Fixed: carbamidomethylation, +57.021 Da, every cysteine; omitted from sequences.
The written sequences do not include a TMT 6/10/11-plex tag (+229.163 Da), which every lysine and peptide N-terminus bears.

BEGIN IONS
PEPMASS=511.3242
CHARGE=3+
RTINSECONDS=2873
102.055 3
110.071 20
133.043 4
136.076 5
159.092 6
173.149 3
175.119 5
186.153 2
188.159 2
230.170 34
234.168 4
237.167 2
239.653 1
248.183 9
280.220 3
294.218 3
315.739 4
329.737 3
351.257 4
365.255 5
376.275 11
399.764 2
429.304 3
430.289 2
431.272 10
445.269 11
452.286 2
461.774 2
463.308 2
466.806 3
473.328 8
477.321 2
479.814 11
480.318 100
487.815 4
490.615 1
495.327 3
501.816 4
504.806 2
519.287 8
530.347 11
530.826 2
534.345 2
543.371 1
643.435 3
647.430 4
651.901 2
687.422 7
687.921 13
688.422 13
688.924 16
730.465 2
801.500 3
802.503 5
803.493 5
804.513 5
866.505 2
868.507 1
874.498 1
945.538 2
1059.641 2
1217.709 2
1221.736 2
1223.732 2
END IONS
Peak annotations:
- 376.275: y1
- 473.328: y2
- 237.167: y2 2+
- 530.347: y3
- 643.435: y4
- 874.498: y6
- 945.538: y7
- 294.218: b1 2+
- 329.737: b2 2+
- 365.255: b3 2+
- 445.269: b4 2+
- 501.816: b5 2+
- 1059.641: b6
- 133.043: immonium C(cam)
- 230.170: tag ion
Proposed sequence: KAACLGPK
Chance of being right: 0.99
Could also be: nothing close
Theoretical neutral mass: 1530.9525 Da | Error: -1.1 ppm | Backbone bonds with an ion: 7 of 7 | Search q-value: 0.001 | Precursor neutral mass: 1530.951 Da | Residues whose order the peaks leave open: none

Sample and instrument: Species sampled: Canis lupus. Sample details: material: serum. The digestion used trypsin. Instrument = Q Exactive.